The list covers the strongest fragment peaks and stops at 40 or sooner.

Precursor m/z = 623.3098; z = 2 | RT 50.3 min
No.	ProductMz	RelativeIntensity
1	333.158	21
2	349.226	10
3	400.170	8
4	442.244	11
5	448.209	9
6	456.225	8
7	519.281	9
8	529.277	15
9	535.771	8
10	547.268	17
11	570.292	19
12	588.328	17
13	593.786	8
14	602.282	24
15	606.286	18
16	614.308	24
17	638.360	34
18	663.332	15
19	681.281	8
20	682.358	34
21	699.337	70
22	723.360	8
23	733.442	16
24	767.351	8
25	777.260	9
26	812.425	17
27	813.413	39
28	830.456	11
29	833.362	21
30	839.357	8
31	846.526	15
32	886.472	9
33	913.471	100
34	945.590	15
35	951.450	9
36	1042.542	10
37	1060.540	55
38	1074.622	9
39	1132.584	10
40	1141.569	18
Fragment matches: y4 = 570.292, y5 +E = 699.337, y6 +I = 812.425, y7 +T = 913.471, y8 +F = 1060.540, b3 +NAF = 333.158, y8-H2O = 1042.542, b5-H2O = 529.277, precursor-H2O²⁺ = 614.308
Assignment: NAFTIEEFFK (confidence 99%)
Theoretical neutral mass: 1244.6077 Da; Mass error: -2.2 ppm; Intensity explained: 43%; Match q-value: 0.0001; Order taken from the database: N1-A2, E7-K10

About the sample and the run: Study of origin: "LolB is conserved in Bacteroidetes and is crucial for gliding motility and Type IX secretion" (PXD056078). Organism: Flavobacterium johnsoniae. Digestion of the proteins employed trypsin. Mass spectrometer: timsTOF Pro.